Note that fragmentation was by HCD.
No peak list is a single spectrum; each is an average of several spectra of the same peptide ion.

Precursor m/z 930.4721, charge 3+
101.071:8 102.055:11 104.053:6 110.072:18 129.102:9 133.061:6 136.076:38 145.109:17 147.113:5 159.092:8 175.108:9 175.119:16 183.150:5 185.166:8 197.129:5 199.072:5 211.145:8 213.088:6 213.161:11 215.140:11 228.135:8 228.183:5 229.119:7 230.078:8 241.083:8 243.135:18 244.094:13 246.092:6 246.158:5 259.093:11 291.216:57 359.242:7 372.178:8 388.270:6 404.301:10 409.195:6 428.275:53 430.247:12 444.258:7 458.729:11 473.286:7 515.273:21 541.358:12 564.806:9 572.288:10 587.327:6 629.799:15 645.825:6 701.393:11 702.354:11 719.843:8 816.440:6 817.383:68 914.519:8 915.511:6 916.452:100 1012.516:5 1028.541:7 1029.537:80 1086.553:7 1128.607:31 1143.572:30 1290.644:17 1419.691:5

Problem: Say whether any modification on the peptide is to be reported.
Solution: Yes (an iTRAQ 4-plex tag on the N-terminus, carbamidomethylation on C19 and an iTRAQ 4-plex tag on K22).

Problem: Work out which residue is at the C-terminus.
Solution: That is lysine (K).

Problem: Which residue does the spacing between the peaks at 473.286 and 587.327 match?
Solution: The observed gap, 114.041, agrees with the residue mass of asparagine (N), 114.043.

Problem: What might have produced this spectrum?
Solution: [+144.1021]-TINNDDVLVLEEFGGDVNC[+57.0215]IHK[+144.1021]
Conf.: secure, 99%

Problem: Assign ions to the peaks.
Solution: imm(E) = 102.055, imm(H) = 110.072, intact tag = 145.109, VL-CO internal = 185.166, VL internal = 213.161, LE-CO internal = 215.140, IN internal = 228.135, ND internal = 230.078, EE-H2O internal = 241.083, LE internal = 243.135, b1 = 246.158, EE internal = 259.093, y1 = 291.216, b2 = 359.242, LEE internal = 372.178, y2 = 428.275, b3 = 473.286, y7^2+ = 515.273, y3 = 541.358, y9^2+ = 572.288, b4 = 587.327, y10^2+ = 645.825, y4 = 701.393, b5 = 702.354, b6 = 817.383, b7 = 916.452, b8-NH3 = 1012.516, b8 = 1029.537, y8 = 1086.553, b9 = 1128.607, y9 = 1143.572, y10 = 1290.644, y11 = 1419.691

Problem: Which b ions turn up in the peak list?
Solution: b1, b2, b3, b4, b5, b6, b7, b8 and b9.

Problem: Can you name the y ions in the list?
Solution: y1, y2, y3, y4, y7, y8, y9, y10 and y11.

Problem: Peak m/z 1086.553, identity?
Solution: The peak at m/z 1086.553 comes from y8, that is, the last 8 residues (GDVNCIHK), charge 1+.